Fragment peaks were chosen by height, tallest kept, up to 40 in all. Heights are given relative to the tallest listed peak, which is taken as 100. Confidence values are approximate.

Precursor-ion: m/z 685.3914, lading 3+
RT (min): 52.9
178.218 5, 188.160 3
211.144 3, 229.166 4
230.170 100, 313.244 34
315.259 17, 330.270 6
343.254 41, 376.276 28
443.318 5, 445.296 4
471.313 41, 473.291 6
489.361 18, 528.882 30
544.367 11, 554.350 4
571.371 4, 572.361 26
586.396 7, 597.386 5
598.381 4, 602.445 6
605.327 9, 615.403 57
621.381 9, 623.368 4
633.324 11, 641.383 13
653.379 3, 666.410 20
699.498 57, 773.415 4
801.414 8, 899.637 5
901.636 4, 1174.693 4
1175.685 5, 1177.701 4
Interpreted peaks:
ion	m/z
y(1)	376.276
y(2)	489.361
y(3)	602.445
y(4)	699.498
y(5)++	528.882
y(6)++	586.396
y(7)++	666.410
b(1)	343.254
b(2)	471.313
b(3)	572.361
b(3)-H2O	554.350
a(1)	315.259
a(2)	443.318
a(3)	544.367
internal PL	211.144
internal DK(+229.16)-CO	445.296
internal DK(+229.16)	473.291
internal C(+57.02)DK(+229.16)	633.324
cleaved tag	230.170
Proposed sequence: (+229.16)-LQTC(+47.98)C(+57.02)DK(+229.16)PLLK(+229.16)
Confidence: probable
Next best: none found
PTMs: a TMT 6/10/11-plex tag on the N-terminus, trioxidation on C4, carbamidomethylation on C5, a TMT 6/10/11-plex tag on K7 and a TMT 6/10/11-plex tag on K11
Theoretical neutral mass: 2053.1520 Da
Precursor error: +0.2 ppm
Cleavages seen: 10 of 10
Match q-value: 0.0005
From protein: Albumin (Alb, P07724)
Protein positions: 299-309
Organism: Mus musculus
Observed mass: 2053.152 Da

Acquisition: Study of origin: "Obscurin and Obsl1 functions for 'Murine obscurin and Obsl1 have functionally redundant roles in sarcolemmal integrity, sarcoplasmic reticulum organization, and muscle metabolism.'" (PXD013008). Organism: Mus musculus. Experimental condition: run type: fraction series; material: tibialis anterior muscle. Digest: trypsin. Spectra were acquired by HCD fragmentation; the instrument was LTQ Orbitrap Elite.